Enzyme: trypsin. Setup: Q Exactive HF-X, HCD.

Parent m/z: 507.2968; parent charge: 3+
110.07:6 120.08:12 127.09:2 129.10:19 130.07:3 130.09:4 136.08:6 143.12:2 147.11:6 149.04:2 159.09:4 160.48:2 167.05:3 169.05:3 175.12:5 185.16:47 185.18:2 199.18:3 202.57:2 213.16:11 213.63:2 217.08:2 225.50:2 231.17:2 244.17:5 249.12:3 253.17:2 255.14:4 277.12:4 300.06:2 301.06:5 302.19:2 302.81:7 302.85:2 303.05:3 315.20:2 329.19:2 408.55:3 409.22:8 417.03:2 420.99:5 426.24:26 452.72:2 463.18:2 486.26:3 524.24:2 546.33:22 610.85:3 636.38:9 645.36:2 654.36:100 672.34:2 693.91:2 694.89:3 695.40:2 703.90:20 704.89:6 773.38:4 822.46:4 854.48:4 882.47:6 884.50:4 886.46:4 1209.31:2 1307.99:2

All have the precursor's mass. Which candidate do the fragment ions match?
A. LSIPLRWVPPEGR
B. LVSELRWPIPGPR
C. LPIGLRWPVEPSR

Option B, LVSELRWPIPGPR. In terms of matched b and y ions, the counts are 3 for A, 12 for B and 2 for C.

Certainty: confident, 99%
Identified fragments: 159.09 (W immonium) | 175.12 (y1) | 185.16 (a2) | 213.16 (b2) | 213.63 (y4++) | 217.08 (internal SE) | 255.14 (y2-NH3) | 329.19 (y3) | 409.22 (y4-NH3) | 426.24 (y4) | 486.26 (internal SELR) | 546.33 (y9++) | 610.85 (y10++) | 636.38 (y6) | 645.36 (y11-H2O++) | 654.36 (y11++) | 694.89 (y12-H2O++) | 703.90 (y12++) | 822.46 (y7) | 884.50 (b7)